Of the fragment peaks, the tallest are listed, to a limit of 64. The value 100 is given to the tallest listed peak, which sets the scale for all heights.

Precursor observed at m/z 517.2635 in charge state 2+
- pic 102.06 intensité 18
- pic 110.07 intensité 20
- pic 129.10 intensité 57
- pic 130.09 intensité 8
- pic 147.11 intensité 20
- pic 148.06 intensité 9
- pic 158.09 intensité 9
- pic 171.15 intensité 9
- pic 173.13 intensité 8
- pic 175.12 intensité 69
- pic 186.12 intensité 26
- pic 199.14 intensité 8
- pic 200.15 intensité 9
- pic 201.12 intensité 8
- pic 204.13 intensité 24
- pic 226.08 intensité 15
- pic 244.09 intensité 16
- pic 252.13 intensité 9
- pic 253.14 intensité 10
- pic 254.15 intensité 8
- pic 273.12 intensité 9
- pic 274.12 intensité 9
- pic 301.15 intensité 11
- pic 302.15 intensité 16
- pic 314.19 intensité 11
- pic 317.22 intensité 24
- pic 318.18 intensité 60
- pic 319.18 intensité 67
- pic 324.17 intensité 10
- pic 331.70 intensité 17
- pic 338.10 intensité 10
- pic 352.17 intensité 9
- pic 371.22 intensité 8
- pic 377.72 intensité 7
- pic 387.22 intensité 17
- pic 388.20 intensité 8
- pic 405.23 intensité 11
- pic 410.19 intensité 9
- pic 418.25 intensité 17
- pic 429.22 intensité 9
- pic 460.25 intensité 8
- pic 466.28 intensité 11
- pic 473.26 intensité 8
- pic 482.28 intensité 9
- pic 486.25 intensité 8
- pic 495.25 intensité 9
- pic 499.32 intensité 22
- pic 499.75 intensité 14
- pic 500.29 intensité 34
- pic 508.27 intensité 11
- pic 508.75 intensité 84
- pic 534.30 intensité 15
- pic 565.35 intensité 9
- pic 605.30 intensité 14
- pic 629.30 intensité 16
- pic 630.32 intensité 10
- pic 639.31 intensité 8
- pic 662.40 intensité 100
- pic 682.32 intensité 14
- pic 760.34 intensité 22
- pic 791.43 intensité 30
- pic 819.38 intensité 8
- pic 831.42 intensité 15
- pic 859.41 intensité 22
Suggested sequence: NGTRAEMVR
Chance of being right: 99%
Modifications: none
Monoisotopic mass: 1032.5135 Da
Precursor error: -1.0 ppm
Share of listed intensity explained: 27%
Bond coverage: 5 of 8
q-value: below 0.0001
Source protein: DUF362 domain-containing protein (Amuc_0961, B2UQQ8)
Neutral mass: 1032.512 Da
Order not shown by the fragments: N1-T3, A5-E6
Marked peaks: 102.06 -> immonium E, 158.09 -> y1-NH3, 175.12 -> y1, 273.12 -> b3, 387.22 -> y3-H2O, 388.20 -> y3-NH3, 405.23 -> y3, 429.22 -> b4, 508.75 -> prec-NH3++, 605.30 -> y5, 629.30 -> b6, 760.34 -> b7, 831.42 -> a8, 859.41 -> b8

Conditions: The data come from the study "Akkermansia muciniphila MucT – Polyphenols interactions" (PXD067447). Organism(s): Akkermansia muciniphila ATCC BAA-835. The sample: strain: MucT (ATCC BAA-835); material: cells; medium: basal medium; treatment: vehicle control; time: 21 h. Digested with trypsin. Acquisition details: instrument Orbitrap Exploris 480, fragmentation HCD.